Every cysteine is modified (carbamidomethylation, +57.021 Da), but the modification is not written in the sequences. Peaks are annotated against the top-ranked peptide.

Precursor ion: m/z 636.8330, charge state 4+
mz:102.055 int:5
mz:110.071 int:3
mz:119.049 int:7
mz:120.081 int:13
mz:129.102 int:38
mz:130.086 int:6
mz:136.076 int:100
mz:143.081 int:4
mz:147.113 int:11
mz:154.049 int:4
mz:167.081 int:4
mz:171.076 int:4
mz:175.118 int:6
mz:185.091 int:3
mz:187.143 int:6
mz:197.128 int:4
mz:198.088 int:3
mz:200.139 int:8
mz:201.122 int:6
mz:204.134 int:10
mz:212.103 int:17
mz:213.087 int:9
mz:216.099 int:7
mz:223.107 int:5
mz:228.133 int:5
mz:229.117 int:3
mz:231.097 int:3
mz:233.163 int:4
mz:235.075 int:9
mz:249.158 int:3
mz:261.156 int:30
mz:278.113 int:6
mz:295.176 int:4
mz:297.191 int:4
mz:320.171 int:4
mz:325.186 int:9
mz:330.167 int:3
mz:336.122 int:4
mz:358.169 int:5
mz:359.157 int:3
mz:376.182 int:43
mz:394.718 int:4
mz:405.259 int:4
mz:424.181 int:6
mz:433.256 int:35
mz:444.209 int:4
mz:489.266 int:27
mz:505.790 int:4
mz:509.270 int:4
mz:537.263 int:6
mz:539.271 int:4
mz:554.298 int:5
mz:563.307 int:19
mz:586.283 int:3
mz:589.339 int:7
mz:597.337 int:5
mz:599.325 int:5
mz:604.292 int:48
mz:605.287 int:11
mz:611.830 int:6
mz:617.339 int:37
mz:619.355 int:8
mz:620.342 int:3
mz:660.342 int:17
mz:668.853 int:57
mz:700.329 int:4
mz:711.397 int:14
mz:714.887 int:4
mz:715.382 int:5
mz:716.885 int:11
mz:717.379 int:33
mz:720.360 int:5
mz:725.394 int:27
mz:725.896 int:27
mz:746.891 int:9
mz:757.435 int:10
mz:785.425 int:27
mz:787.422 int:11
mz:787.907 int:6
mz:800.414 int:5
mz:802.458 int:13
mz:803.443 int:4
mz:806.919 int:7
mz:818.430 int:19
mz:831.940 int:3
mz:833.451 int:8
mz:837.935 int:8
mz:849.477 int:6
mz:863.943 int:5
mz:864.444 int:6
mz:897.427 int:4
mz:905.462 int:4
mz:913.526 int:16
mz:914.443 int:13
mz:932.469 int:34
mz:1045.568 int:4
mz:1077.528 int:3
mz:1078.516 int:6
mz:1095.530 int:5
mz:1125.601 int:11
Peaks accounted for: y1+ (147.113); y2+ (204.134); y3+ (261.156); y4+ (376.182); y5+ (489.266); y6+ (604.292); y7+ (717.379); y8+ (818.430); y9+ (932.469); y10+ (1095.530); b2+ (320.171); b3+ (433.256); b5+ (617.339); b7+ (785.425); b8+ (913.526); b9++ (505.790); b10+ (1125.601); b10++ (563.307); b11++ (611.830); b12++ (668.853); b13++ (725.394); b14++ (806.919); b15++ (863.943); y1-H2O+ (129.102); y1-NH3+ (130.086); y4-H2O+ (358.169); y4-NH3+ (359.157); y6-H2O+ (586.283); y8-H2O+ (800.414); y10-H2O+ (1077.528); b5-H2O+ (599.325); b10-H2O++ (554.298); b12-NH3++ (660.342); b13-NH3++ (716.885); b16-H2O++ (905.462); a3+ (405.259); a7+ (757.435); int(PS-H2O) (167.081); int(PS) (185.091); int(NT-H2O) (198.088); int(AK) (200.139); int(LD-CO) (201.122); int(PN) (212.103); int(PD) (213.087); int(NT) (216.099); int(NL) (228.133); int(LD) (229.117); int(YN) (278.113); int(PAK) (297.191); int(PNL) (325.186); int(TLD) (330.167); int(PDPN) (424.181); int(NTLD) (444.209); int(PAKPD) (509.270); int(PDPNL) (537.263); int(PDPNLY) (700.329); immonium Y (136.076); b13++ iso1 (725.896); b15++ iso1 (864.444)
Interpretation: RYLPSPAKPDPNLYNTLDLN(+0.98)GGK
Assignment confidence: near certain
Modified residues: deamidation on N20; Matched intensity: 78%; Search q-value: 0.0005; Protein match: Band 3 anion transport protein (Slc4a1, P04919); Organism: Mus musculus; Precursor neutral mass: 2543.303 Da

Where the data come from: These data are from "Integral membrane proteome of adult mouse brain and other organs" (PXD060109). Material from Mus musculus was analysed. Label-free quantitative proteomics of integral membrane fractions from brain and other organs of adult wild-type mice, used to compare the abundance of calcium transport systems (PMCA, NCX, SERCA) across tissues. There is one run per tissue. Sample conditions: genotype: wild type; material: lung; extract: integral membrane fraction (carbonate-extracted); time: adult. Digestion protease: trypsin.